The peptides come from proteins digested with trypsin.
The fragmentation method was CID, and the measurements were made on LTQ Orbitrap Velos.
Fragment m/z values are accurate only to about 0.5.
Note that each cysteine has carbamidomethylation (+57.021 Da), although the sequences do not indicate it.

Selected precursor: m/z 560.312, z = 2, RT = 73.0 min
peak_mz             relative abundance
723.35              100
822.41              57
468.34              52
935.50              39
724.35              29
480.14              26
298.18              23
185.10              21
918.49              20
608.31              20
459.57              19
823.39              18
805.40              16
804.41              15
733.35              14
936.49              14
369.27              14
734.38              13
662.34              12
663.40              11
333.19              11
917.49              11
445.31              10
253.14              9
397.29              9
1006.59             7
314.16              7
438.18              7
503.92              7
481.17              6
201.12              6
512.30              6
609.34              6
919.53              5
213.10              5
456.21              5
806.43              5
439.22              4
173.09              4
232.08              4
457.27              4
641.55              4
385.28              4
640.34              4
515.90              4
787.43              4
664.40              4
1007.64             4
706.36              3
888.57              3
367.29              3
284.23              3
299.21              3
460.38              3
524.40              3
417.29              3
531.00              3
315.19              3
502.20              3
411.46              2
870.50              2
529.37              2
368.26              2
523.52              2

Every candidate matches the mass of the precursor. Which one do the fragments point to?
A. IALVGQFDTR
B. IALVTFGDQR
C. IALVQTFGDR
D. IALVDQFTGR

Candidate D. b and y ions matched in the spectrum: 11 for A, 10 for B, 10 for C and 18 for D.

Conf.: 99%
Peak annotations:
m/z 232.08: y2
m/z 333.19: y3
m/z 480.14: y4
m/z 608.31: y5
m/z 723.35: y6
m/z 822.41: y7
m/z 935.50: y8
m/z 468.34: y8^2
m/z 1006.59: y9
m/z 503.92: y9^2
m/z 185.10: b2
m/z 298.18: b3
m/z 397.29: b4
m/z 512.30: b5
m/z 640.34: b6
m/z 787.43: b7
m/z 888.57: b8
m/z 706.36: y6-NH3
m/z 804.41: y7-H2O
m/z 805.40: y7-NH3
m/z 918.49: y8-NH3
m/z 870.50: b8-H2O
m/z 369.27: a4
m/z 917.49: y8-H2O or a9
m/z 481.17: y4 iso1
m/z 609.34: y5 iso1
m/z 724.35: y6 iso1
m/z 806.43: y7-NH3 iso1
m/z 823.39: y7 iso1
m/z 919.53: y8-NH3 iso1
m/z 936.49: y8 iso1
m/z 1007.64: y9 iso1